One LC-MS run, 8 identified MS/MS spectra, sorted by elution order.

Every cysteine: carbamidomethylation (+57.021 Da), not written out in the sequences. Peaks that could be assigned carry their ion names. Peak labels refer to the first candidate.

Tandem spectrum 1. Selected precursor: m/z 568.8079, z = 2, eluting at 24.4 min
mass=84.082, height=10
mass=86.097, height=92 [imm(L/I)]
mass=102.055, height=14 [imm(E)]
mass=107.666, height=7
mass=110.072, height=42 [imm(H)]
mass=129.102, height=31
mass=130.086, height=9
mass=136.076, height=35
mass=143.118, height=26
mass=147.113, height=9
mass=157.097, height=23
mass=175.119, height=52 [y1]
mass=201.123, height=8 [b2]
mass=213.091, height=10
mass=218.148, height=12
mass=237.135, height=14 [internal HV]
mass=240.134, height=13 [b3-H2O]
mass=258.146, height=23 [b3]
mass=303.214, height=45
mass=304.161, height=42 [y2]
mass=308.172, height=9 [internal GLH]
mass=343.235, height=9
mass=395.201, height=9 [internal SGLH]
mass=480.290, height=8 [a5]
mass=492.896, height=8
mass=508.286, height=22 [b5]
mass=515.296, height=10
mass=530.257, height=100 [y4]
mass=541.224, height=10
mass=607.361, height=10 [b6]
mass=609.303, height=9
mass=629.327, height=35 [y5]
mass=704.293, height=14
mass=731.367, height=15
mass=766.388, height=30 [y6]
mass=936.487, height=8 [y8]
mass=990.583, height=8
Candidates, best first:
#1 ISGLHVPEER: 99%

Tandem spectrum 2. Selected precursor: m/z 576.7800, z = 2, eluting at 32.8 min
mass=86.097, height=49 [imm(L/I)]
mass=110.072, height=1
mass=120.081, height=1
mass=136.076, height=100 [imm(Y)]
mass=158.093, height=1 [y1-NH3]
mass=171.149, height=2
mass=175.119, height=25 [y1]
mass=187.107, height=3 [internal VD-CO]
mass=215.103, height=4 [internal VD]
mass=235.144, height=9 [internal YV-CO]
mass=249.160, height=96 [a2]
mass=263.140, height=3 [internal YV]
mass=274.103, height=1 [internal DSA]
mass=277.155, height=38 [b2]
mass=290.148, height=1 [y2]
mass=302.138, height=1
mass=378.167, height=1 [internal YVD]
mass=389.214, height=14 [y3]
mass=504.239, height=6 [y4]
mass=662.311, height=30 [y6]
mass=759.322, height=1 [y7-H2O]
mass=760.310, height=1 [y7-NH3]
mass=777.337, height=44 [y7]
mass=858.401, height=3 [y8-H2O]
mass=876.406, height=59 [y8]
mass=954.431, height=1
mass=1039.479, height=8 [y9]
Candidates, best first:
#1 LYVDSADVDR: 99%

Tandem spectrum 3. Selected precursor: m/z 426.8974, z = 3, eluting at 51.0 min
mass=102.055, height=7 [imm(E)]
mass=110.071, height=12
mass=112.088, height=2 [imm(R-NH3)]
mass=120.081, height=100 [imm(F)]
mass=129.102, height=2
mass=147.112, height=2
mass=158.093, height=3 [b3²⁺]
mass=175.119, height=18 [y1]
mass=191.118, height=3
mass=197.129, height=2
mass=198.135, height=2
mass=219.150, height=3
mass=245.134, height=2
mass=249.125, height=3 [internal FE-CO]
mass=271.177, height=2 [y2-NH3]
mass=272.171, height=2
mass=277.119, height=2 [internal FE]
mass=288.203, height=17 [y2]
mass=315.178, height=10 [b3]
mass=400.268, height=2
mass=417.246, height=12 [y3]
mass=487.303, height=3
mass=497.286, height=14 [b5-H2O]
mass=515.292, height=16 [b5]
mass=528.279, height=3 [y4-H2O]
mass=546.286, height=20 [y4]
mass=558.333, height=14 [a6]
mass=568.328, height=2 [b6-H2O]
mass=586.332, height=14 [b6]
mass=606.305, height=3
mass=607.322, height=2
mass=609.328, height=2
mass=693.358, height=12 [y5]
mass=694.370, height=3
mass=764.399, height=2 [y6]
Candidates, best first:
#1 RSALSAFEELR: 99%

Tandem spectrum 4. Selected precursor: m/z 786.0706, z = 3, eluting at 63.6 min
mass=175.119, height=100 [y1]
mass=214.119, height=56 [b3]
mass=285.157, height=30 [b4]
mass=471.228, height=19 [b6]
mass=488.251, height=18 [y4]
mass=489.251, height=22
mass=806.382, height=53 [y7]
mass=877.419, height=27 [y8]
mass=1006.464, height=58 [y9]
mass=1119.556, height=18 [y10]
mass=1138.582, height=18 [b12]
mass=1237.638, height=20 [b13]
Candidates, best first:
#1 AAAAADPARTELVIEAGNFPTDR: 90%

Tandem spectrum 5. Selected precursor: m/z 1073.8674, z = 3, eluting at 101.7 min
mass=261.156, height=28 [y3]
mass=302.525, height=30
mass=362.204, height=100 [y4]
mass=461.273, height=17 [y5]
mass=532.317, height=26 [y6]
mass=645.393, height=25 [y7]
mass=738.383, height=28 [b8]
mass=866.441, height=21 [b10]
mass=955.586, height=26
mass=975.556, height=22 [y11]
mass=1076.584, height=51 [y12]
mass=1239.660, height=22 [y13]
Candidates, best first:
#1 AGQPAELAGAYVYLASDESSYTSGSVIAVTGGK: 90%

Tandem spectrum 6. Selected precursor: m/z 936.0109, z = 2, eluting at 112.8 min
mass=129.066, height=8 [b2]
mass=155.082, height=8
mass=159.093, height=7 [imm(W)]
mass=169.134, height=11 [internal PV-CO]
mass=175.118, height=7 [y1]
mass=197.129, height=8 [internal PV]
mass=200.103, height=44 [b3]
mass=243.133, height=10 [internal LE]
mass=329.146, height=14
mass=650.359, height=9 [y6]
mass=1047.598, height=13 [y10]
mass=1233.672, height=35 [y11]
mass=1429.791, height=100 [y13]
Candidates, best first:
#1 GAALEPVWLNGIGGLTFR: 90%

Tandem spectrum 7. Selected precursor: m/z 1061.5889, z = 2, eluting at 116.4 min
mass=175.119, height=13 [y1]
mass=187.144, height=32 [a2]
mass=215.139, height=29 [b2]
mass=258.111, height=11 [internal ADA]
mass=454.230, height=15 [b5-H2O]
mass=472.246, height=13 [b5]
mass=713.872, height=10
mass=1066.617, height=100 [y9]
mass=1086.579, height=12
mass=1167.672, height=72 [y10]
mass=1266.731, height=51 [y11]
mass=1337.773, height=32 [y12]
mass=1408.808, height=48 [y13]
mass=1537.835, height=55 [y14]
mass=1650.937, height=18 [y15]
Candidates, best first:
#1 TLADAIEAAVTPLGHLQVFR: 90%

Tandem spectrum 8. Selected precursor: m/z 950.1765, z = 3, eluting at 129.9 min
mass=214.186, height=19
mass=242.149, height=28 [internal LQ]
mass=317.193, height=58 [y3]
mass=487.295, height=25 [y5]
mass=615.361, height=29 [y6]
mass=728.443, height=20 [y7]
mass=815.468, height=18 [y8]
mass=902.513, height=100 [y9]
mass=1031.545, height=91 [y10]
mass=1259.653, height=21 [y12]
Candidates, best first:
#1 TSLQLFTIKDELEADLESSLQAVAAR: 90%

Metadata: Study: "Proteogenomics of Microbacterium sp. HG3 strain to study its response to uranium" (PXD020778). The sample under study is from Microbacterium sp. Proteins were separated by SDS-PAGE, gel bands were excised and digested with trypsin, and peptides were analysed by nanoLC-MS/MS with a 180-min gradient on a Q Exactive HF. Experimental condition: strain: HG3. Digestion was done with trypsin. Source instrument: Q Exactive HF.